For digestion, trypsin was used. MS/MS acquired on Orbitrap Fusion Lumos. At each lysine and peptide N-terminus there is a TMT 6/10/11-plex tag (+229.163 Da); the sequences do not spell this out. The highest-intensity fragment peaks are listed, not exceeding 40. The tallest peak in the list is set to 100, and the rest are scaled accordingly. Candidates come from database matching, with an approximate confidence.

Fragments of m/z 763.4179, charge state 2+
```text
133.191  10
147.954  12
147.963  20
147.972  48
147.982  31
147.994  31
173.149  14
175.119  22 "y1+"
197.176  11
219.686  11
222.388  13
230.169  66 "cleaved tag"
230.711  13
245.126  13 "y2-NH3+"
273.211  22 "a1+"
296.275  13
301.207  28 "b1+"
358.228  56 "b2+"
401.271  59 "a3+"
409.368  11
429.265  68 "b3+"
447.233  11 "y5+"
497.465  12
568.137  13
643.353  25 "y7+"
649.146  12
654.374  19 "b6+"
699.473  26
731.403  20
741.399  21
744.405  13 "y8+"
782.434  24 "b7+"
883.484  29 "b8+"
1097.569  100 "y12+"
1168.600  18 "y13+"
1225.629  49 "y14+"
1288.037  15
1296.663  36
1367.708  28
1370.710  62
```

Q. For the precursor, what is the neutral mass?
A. 1524.821 Da, the result of (m/z minus 1.00728) times 2.

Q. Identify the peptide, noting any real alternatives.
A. AGAPGAQTPVGGASR (confidence 99%)